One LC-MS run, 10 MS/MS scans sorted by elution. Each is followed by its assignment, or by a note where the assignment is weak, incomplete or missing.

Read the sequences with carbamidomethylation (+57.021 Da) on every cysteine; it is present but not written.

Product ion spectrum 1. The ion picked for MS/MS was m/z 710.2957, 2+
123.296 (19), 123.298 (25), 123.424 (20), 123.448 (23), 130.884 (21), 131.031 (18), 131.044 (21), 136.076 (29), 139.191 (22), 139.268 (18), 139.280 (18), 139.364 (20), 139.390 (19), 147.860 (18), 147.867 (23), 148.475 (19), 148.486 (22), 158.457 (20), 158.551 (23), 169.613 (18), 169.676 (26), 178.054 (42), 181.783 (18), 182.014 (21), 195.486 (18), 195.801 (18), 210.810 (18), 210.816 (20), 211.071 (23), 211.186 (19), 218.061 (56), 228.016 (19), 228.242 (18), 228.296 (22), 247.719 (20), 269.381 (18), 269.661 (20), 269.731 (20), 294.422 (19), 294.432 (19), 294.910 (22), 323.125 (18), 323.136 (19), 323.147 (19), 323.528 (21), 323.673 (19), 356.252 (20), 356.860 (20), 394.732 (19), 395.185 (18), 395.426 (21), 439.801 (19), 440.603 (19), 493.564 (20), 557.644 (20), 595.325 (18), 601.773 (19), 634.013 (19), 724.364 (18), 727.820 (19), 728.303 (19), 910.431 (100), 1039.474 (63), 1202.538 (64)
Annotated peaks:
- 595.33: y_4
- 724.36: y_5 +E
- 910.43: y_7 +GE
- 1039.47: y_8 +E
- 1202.54: y_9 +Y
- 601.77: y_9++
- 218.06: b_2 +GC
- 136.08: Y immonium
Candidate peptides:
#1 GCYEGEEYKER	99%
Calculated mass: 1418.5772 Da
Explained intensity: 24%
Protein match: Hypothetical (Triheme) protein (KsCSTR_28140, Q1Q0T9)

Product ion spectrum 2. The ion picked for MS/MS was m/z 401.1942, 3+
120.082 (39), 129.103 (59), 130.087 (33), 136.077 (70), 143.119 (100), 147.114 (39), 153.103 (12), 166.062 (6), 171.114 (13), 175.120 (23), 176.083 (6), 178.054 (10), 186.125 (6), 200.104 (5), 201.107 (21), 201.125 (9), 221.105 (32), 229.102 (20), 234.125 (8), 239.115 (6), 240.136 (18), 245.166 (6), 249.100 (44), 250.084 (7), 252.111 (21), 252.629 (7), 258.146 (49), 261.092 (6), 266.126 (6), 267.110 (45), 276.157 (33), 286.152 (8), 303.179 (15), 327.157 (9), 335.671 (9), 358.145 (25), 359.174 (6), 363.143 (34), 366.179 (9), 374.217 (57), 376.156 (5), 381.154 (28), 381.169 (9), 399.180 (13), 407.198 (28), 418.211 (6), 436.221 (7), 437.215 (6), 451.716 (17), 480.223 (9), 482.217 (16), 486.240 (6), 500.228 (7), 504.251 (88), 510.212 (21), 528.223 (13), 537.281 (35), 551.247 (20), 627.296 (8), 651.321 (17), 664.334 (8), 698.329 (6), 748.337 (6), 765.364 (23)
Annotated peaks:
- 147.11: y_1 +K
- 276.16: y_2 +E
- 407.20: y_3 +M
- 504.25: y_4 +P
- 252.63: y_4++
- 651.32: y_5 +F
- 765.36: y_6 +N
- 451.72: y_7++ +H
- 171.11: b_2 +AV
- 437.22: b_4 +EH
- 698.33: b_6 +NF
- 129.10: y_1-H2O
- 130.09: y_1-NH3
- 258.15: y_2-H2O
- 486.24: y_4-H2O
- 748.34: y_6-NH3
- 153.10: b_2-H2O
- 143.12: a_2
- 201.11: int(PM-CO)
- 229.10: int(PM)
- 239.12: int(EH-CO)
- 249.10: int(EH-H2O)
- 252.11: int(HN)
- 261.09: int(ME)
- 267.11: int(EH)
- 358.15: int(PME)
- 359.17: int(NFP)
- 363.14: int(EHN-H2O)
- 366.18: int(VEH)
- 381.15: int(EHN)
- 399.18: int(HNF)
- 480.22: int(VEHN)
- 528.22: int(EHNF)
- 120.08: F immonium
Candidate peptides:
#1 AVEHNFPMEK	99%
Calculated mass: 1200.5597 Da
Explained intensity: 66%
Protein match: 5-methyltetrahydrofolate:corrinoid/iron-sulfur protein co-methyltransferase (acsE, Q1PYX7)

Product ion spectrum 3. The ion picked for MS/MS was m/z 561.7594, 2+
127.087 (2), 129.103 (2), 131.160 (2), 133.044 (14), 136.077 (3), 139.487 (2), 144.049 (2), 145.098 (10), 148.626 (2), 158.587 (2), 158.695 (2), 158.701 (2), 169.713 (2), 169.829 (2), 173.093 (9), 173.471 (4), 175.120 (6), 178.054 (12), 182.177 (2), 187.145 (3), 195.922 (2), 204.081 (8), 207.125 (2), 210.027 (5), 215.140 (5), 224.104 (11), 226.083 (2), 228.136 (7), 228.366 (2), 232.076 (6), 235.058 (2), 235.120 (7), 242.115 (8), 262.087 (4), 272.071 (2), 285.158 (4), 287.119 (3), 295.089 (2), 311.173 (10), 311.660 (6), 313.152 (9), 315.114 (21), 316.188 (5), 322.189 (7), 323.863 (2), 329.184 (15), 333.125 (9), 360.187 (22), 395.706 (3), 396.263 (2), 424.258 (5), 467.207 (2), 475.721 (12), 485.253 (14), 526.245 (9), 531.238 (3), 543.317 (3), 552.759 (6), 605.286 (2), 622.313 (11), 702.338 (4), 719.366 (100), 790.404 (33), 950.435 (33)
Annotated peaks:
- 175.12: y_1 +R
- 322.19: y_2 +F
- 485.25: y_3 +Y
- 622.31: y_4 +H
- 311.66: y_4++
- 719.37: y_5 +P
- 360.19: y_5++
- 790.40: y_6 +A
- 395.71: y_6++
- 950.44: y_7 +C
- 475.72: y_7++
- 526.25: y_8++ +T
- 173.09: b_2 +AT
- 333.13: b_3 +C
- 605.29: y_4-NH3
- 702.34: y_5-NH3
- 467.21: y_7-NH3++
- 315.11: b_3-H2O
- 145.10: a_2
- 552.76: precursor-H2O++
- 204.08: int(CA-CO)
- 207.13: int(PH-CO)
- 232.08: int(CA)
- 235.12: int(PH)
- 262.09: int(TC)
- 133.04: C(cam) immonium
- 136.08: Y immonium
Candidate peptides:
#1 ATCAPHYFR	99%
Calculated mass: 1121.5076 Da
Explained intensity: 70%

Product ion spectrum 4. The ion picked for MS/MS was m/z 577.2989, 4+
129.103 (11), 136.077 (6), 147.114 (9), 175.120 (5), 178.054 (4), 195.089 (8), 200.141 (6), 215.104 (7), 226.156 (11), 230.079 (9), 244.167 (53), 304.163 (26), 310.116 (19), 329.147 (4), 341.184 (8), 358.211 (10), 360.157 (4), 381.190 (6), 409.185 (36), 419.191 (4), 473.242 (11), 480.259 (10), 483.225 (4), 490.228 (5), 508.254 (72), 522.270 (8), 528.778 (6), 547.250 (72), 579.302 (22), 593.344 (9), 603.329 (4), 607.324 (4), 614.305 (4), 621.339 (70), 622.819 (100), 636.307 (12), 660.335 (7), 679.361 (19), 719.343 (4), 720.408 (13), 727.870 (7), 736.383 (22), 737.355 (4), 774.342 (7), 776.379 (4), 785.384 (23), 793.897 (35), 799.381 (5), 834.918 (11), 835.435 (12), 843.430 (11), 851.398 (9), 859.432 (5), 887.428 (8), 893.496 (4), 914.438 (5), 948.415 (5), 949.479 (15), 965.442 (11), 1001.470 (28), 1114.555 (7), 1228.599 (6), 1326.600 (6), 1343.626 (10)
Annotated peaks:
- 147.11: y_1 +K
- 244.17: y_2 +P
- 358.21: y_3 +N
- 843.43: y_7
- 528.78: y_9++ +GR
- 579.30: y_10++ +T
- 622.82: y_11++ +S
- 679.36: y_12++ +L
- 736.38: y_13++ +N
- 793.90: y_14++ +D
- 195.09: b_2 +GH
- 310.12: b_3 +D
- 409.19: b_4 +V
- 508.25: b_5 +V
- 621.34: b_6 +I
- 720.41: b_7 +V
- 835.44: b_8 +D
- 949.48: b_9 +N
- 129.10: y_1-H2O
- 226.16: y_2-H2O
- 341.18: y_3-NH3
- 614.31: y_11-NH3++
- 727.87: y_13-NH3++
- 785.38: y_14-NH3++
- 834.92: y_15-NH3++
- 603.33: b_6-H2O
- 381.19: a_4
- 480.26: a_5
- 593.34: a_6
- 215.10: int(DV)
- 230.08: int(DN)
- 329.15: int(VDN)
Candidate peptides:
#1 GHDVVIVDNLSTGREENINPK	99%
Calculated mass: 2305.1662 Da
Explained intensity: 68%
Protein match: Putative UDP-glucose 4-epimerase (galE, Q1Q7L8)

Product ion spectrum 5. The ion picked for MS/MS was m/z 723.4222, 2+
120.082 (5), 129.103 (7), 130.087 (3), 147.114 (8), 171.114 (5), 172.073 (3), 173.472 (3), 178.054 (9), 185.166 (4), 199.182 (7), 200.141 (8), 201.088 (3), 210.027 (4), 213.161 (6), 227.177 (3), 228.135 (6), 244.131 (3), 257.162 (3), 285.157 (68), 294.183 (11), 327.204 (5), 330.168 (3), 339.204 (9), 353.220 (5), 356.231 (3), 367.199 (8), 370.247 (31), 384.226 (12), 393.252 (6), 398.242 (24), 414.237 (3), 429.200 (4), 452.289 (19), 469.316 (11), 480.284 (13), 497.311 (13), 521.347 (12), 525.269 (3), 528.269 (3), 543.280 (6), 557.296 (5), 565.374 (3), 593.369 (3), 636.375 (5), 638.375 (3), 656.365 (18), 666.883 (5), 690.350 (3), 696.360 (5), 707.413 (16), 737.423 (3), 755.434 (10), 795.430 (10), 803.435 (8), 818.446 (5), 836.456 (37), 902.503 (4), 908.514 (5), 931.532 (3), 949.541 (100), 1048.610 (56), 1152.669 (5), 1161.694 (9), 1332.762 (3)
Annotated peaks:
- 147.11: y_1 +K
- 294.18: y_2 +F
- 393.25: y_3 +V
- 521.35: y_4 +K
- 636.38: y_5 +D
- 707.41: y_6 +A
- 836.46: y_7 +E
- 949.54: y_8 +I
- 1048.61: y_9 +V
- 1161.69: y_10 +L
- 638.38: y_11++ +N
- 1332.76: y_12 +G
- 666.88: y_12++
- 171.11: b_2 +LG
- 285.16: b_3 +N
- 398.24: b_4 +L
- 497.31: b_5 +V
- 1152.67: b_11
- 129.10: y_1-H2O
- 130.09: y_1-NH3
- 818.45: y_7-H2O
- 931.53: y_8-H2O
- 480.28: b_5-NH3
- 593.37: b_6-NH3
- 257.16: a_3
- 370.25: a_4
- 469.32: a_5
- 172.07: int(GN)
- 185.17: int(LV-CO)
- 200.14: int(NL-CO)
- 201.09: int(EA)
- 213.16: int(LV)
- 228.14: int(NL)
- 244.13: int(DK)
- 327.20: int(NLV)
- 384.23: int(GNLV)
- 414.24: int(ADKV)
- 429.20: int(IEAD)
- 120.08: F immonium
Candidate peptides:
#1 LGNLVIEADKVFK	99%
Calculated mass: 1444.8290 Da
Explained intensity: 77%
Protein match: Energy-dependent translational throttle protein EttA (oleB, Q1Q5R4)

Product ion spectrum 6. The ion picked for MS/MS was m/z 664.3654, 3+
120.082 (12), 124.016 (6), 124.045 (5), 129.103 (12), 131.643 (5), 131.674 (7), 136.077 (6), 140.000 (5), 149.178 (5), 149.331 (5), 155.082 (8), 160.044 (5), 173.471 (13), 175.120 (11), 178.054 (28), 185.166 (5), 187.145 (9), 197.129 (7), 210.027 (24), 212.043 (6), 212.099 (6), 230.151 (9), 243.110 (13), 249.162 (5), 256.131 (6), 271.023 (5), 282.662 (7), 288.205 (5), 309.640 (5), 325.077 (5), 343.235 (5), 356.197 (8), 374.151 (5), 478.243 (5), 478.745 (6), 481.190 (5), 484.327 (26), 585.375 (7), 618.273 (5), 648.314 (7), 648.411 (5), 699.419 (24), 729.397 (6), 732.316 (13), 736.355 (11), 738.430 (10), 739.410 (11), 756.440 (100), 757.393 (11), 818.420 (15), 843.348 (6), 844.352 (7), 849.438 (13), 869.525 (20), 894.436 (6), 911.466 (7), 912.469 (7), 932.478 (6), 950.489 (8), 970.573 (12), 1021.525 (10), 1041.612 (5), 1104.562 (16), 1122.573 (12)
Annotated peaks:
- 175.12: y_1 +R
- 484.33: y_4 +PLV
- 585.38: y_5 +T
- 699.42: y_6 +N
- 756.44: y_7 +G
- 869.53: y_8 +I
- 970.57: y_9 +T
- 1041.61: y_10 +A
- 230.15: b_2 +TK
- 343.24: b_3 +I
- 736.36: b_6 +YDD
- 849.44: b_7 +I
- 950.49: b_8 +T
- 1021.53: b_9 +A
- 1122.57: b_10 +T
- 738.43: y_7-H2O
- 739.41: y_7-NH3
- 932.48: b_8-H2O
- 1104.56: b_10-H2O
- 136.08: Y immonium
Candidate peptides:
#1 TKIYDDITATIGNTPLVR	99%
Calculated mass: 1990.0735 Da
Explained intensity: 48%
Protein match: cysteine synthase (cysK, Q1Q2R6)

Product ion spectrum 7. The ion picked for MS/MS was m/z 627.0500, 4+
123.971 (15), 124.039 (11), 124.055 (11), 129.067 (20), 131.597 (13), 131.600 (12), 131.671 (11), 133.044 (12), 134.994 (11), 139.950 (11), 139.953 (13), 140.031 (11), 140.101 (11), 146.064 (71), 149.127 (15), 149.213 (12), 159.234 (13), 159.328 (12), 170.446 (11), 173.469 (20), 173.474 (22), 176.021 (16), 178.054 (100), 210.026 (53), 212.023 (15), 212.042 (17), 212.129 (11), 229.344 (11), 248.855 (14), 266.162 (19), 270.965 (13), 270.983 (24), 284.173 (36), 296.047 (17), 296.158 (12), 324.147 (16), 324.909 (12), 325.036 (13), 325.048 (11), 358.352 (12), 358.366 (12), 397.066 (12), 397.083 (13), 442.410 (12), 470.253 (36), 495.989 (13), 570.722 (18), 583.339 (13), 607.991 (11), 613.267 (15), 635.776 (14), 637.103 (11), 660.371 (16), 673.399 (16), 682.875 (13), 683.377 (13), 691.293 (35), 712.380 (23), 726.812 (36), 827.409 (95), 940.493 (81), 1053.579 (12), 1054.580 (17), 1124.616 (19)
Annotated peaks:
- 284.17: y_2 +HK
- 470.25: y_3 +W
- 583.34: y_4 +I
- 712.38: y_5 +E
- 827.41: y_6 +D
- 940.49: y_7 +I
- 1053.58: y_8 +I
- 1124.62: y_9 +A
- 683.38: y_11++ +IQ
- 129.07: b_2 +AG
- 570.72: b_11++
- 691.29: b_13++ +IQ
- 726.81: b_14++ +A
- 266.16: y_2-H2O
- 133.04: C(cam) immonium
Candidate peptides:
#1 AGGGCQSCHPQIQAIIDEIWHK	90%
Calculated mass: 2504.1689 Da
Explained intensity: 36%
Protein match: Nitrogen fixation protein NifU (nifU, Q1Q2D7)

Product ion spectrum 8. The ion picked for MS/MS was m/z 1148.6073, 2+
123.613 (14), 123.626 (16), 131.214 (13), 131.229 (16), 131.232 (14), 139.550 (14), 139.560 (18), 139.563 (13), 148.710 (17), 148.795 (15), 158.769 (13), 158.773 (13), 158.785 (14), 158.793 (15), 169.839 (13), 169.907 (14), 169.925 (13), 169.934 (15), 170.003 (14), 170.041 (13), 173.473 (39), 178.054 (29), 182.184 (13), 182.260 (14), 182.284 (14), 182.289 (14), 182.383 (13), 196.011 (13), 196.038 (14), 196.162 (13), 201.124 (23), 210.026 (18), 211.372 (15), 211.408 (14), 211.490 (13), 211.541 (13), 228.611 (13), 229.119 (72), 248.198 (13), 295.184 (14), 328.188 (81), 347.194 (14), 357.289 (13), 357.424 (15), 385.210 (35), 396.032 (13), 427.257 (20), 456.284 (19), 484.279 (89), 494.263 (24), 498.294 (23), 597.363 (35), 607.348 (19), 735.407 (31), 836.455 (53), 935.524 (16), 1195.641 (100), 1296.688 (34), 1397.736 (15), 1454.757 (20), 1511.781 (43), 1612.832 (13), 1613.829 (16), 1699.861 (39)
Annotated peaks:
- 347.19: y_3 +EAK
- 494.26: y_4 +F
- 607.35: y_5 +L
- 735.41: y_7 +GA
- 836.46: y_8 +T
- 935.52: y_9 +V
- 1195.64: y_11 +PY
- 1296.69: y_12 +T
- 1397.74: y_13 +T
- 1454.76: y_14 +G
- 1511.78: y_15 +G
- 1612.83: y_16 +T
- 1699.86: y_17 +S
- 229.12: b_2 +DI
- 328.19: b_3 +V
- 427.26: b_4 +V
- 484.28: b_5 +G
- 597.36: b_6 +I
- 201.12: a_2
- 456.28: a_5
- 1613.83: y_16 iso1
Candidate peptides:
#1 DIVVGISTGGTTPYVTGALFEAK	99%
Calculated mass: 2295.1998 Da
Explained intensity: 54%

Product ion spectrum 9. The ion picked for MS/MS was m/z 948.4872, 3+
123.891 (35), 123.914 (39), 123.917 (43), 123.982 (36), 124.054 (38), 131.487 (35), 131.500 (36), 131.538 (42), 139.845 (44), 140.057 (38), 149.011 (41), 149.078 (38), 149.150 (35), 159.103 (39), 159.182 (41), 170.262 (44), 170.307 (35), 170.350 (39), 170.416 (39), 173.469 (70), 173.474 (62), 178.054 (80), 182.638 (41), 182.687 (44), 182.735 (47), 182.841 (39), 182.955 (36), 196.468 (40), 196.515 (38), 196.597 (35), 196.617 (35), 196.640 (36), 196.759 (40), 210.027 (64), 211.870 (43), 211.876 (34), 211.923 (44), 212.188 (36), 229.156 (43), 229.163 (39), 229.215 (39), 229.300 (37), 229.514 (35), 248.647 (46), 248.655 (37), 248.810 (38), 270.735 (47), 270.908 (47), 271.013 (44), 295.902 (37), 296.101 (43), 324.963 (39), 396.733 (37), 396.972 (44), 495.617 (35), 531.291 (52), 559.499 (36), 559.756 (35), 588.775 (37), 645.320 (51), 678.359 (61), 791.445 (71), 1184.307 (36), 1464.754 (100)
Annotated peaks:
- 531.29: y_5
- 678.36: y_6 +F
- 791.45: y_7 +I
- 1464.75: y_13
Candidate peptides:
#1 LDQAAPIAEVEELPNYDAIIFGTPTR	60%
#2 anything else	40%

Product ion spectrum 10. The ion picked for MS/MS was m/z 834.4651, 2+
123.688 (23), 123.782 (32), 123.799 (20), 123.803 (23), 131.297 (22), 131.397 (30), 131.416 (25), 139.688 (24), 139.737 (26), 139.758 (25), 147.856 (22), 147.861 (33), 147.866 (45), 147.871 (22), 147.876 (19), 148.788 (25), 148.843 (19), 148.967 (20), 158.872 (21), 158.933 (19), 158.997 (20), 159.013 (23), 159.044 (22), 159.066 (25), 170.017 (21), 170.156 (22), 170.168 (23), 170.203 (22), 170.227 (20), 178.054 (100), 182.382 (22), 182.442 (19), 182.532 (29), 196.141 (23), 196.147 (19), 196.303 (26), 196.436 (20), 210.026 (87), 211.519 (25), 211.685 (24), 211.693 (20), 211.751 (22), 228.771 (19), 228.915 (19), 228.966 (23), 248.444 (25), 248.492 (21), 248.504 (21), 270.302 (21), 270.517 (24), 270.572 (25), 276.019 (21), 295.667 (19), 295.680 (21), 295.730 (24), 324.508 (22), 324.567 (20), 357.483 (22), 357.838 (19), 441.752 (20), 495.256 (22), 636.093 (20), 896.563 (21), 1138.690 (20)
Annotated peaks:
- 896.56: y_8
- 1138.69: y_10 +IE
Candidate peptides:
#1 SEAEIIEIIEGVIPR	60%
#2 anything else	40%

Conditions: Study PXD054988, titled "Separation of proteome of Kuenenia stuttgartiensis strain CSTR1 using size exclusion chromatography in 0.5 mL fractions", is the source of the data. This sample is of Candidatus Kuenenia stuttgartensis origin. Proteins were proteolysed with trypsin. MS2 spectra: HCD, acquired on Orbitrap Fusion.